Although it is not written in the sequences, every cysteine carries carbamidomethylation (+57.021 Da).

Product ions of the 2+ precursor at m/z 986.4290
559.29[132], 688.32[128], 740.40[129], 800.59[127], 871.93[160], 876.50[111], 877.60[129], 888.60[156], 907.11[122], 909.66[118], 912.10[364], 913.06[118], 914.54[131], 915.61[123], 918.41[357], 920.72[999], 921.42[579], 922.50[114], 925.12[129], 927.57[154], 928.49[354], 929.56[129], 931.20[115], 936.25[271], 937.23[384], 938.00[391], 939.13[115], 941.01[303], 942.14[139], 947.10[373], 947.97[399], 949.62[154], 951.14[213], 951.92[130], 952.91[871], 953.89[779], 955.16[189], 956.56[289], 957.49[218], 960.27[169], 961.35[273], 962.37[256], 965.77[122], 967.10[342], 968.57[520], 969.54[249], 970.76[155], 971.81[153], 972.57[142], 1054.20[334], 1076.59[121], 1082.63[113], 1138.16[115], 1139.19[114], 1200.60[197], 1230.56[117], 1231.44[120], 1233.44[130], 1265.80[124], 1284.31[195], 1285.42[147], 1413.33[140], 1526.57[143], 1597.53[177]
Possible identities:
1. ITVNGDSS[+79.9663]AETEELANEI (low)
2. ITVNGDS[+79.9663]SAETEELANEI (very low)
The peaks do not settle the modification site.
Protein: N-alpha-acetyltransferase 15, NatA auxiliary subunit (Naa15, Q80UM3)
Measured neutral mass: 1970.843 Da
Ions assigned for the leading candidate: 559.29 y5, 688.32 y6, 907.11 b9-H2O, 918.41 y8, 925.12 b9, 937.23 p-H3PO4(2+), 1054.20 b10, 1284.31 b12, 1413.33 b13, 1526.57 b14, 1597.53 b15

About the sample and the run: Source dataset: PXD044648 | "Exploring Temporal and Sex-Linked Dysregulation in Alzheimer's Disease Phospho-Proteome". The sample originates from Mus musculus. Conditions of this sample: material: hippocampus; time: 9 months of age; extract: TiO2-enriched phosphopeptides. For digestion, trypsin was used. Acquisition details: instrument LTQ Orbitrap Elite, fragmentation CID. The fragment scans are low resolution (about ±0.5 m/z).